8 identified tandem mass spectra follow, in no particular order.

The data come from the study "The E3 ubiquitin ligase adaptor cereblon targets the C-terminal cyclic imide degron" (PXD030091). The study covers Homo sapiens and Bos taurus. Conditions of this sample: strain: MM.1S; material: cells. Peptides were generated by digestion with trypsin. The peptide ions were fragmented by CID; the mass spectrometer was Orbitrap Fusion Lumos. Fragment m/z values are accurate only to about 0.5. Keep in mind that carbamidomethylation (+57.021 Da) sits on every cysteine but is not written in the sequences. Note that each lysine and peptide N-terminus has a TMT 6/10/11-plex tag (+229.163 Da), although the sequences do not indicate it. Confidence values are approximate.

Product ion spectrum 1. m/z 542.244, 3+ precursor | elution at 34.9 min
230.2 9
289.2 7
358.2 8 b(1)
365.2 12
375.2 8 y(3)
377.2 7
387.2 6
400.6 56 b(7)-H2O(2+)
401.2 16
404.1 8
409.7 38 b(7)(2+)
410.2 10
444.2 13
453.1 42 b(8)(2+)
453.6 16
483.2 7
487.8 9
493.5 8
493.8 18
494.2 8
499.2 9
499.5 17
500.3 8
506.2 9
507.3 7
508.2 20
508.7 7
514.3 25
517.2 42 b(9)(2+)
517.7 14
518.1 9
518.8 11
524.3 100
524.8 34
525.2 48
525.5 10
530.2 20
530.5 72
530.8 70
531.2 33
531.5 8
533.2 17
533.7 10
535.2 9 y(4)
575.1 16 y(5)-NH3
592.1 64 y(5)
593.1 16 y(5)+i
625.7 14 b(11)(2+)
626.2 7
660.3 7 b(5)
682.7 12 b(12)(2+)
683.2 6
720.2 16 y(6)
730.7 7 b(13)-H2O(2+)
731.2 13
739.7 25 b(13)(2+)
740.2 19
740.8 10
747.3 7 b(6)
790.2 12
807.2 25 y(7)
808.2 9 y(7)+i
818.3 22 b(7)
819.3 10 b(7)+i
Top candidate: QAGSSSASQGCNNQ (good, 90%)
Explained intensity: 37%
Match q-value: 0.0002

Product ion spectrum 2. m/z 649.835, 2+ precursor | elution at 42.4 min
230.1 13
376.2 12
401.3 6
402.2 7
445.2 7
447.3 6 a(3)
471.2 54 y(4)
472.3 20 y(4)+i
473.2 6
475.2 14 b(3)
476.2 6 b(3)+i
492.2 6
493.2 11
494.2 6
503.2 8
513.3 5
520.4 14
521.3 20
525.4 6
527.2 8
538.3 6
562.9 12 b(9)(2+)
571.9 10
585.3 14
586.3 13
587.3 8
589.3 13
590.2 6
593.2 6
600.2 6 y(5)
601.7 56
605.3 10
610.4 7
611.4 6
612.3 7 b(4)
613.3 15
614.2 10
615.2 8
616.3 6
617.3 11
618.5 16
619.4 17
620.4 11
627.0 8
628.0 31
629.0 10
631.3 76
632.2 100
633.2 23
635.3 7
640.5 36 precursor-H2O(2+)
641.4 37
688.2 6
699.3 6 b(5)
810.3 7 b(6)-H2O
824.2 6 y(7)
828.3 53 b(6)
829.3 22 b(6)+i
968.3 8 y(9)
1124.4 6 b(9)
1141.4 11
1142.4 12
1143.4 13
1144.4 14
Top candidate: TGSHSEPQAR (firm, 99%)
Explained intensity: 27%
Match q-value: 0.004

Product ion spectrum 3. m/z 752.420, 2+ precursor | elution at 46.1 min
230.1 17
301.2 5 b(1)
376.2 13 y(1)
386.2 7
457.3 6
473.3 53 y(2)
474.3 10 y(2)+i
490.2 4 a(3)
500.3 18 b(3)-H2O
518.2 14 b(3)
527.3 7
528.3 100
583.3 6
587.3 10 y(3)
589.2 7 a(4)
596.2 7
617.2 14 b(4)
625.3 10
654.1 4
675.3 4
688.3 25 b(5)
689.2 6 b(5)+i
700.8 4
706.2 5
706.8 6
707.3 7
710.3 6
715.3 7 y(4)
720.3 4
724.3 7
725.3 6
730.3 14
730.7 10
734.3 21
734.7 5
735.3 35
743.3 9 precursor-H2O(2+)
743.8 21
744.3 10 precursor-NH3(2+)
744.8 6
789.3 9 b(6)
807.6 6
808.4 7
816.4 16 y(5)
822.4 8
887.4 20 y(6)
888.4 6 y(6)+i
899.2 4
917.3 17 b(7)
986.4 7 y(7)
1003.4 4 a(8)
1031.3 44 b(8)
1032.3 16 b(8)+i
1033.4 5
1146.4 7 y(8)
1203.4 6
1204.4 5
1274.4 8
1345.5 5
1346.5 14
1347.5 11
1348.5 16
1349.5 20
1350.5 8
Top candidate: AGCVATQNPK (firm, 99%)
Explained intensity: 44%
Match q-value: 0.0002

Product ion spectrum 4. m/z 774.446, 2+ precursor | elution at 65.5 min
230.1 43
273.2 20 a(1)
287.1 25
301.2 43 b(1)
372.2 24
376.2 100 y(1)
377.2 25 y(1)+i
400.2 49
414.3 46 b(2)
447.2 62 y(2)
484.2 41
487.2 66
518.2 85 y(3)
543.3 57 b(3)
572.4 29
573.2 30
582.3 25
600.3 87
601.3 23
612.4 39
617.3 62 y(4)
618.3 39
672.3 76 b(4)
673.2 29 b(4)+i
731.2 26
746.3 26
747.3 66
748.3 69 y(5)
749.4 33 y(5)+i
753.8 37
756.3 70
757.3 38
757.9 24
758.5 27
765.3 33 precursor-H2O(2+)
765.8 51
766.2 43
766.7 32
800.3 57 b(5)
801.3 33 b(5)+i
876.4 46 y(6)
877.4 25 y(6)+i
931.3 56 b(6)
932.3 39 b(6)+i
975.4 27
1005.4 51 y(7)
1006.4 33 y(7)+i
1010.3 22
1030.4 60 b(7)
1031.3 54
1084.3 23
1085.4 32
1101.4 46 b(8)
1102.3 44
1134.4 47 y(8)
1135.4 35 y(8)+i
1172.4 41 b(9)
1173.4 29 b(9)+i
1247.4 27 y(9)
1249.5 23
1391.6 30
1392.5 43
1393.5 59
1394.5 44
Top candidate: AIEEQMVAAK (firm, 99%)
Explained intensity: 50%
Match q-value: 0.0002

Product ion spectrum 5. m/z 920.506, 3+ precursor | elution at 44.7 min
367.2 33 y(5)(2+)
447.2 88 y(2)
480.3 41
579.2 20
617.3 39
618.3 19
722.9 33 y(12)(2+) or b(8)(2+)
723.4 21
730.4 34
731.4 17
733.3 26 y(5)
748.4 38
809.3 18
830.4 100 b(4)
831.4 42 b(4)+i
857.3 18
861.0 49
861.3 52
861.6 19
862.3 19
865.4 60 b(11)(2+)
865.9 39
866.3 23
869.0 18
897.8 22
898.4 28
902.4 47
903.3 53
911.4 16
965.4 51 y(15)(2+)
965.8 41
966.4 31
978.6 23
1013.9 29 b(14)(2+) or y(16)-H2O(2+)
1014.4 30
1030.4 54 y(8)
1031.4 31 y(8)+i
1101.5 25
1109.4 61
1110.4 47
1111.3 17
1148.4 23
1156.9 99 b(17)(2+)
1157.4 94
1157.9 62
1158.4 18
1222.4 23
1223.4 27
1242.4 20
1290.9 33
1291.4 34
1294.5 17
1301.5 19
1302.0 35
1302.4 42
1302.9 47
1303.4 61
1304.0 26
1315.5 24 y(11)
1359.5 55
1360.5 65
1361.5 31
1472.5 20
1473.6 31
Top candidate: GKADAGKEGNNPAENGDAK (good, 90%)
Explained intensity: 28%
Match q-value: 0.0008

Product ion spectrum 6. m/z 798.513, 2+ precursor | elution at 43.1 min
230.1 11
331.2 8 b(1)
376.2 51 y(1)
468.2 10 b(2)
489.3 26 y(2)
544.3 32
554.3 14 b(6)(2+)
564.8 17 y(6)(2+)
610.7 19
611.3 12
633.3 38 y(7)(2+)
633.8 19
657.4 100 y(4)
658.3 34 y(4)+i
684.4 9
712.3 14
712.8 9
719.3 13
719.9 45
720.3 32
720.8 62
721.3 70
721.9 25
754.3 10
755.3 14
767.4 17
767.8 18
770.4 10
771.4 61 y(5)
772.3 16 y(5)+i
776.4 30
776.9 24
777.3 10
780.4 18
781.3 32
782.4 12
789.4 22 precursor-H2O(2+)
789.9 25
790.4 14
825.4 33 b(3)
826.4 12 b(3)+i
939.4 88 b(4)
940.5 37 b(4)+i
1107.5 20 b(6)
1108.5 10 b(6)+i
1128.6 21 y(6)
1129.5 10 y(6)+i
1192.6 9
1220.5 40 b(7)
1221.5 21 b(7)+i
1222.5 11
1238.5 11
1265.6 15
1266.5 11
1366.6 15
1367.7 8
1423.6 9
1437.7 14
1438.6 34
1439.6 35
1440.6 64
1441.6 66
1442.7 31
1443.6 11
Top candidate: THKNPALK (firm, 99%)
Explained intensity: 42%
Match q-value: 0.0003

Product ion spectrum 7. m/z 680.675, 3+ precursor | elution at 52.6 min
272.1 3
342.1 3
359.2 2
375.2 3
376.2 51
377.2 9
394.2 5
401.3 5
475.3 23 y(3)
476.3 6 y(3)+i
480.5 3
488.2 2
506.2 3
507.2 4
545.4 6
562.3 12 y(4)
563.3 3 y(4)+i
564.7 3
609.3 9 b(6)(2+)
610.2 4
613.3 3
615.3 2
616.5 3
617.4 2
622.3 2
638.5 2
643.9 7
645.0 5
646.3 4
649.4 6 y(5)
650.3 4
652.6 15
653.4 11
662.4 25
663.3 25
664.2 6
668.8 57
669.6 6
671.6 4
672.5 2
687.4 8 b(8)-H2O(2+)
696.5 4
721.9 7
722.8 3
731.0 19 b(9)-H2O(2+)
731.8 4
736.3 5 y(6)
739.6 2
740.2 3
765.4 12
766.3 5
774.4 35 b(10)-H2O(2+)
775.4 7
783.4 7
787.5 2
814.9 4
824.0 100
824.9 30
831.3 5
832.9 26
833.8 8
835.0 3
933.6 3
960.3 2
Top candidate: CDKAFHSSSSYHR (firm, 98%)
Explained intensity: 19%
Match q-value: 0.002

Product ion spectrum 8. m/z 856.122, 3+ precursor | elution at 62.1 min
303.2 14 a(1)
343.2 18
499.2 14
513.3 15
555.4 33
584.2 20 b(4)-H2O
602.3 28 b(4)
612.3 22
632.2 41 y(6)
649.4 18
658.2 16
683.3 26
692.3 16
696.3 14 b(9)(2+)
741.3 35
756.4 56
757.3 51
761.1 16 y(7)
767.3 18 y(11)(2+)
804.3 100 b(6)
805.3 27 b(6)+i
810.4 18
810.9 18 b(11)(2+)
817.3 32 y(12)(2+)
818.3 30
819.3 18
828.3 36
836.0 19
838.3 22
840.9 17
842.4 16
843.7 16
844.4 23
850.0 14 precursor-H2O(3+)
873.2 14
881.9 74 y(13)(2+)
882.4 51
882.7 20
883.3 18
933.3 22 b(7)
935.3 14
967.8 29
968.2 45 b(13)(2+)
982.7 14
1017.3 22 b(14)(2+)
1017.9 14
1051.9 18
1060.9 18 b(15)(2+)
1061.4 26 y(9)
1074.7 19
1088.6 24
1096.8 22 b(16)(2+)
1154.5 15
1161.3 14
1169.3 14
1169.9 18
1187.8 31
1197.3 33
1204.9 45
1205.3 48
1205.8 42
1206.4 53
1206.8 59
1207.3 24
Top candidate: TSALSDETKNNWEVSALSR (firm, 99%)
Explained intensity: 33%
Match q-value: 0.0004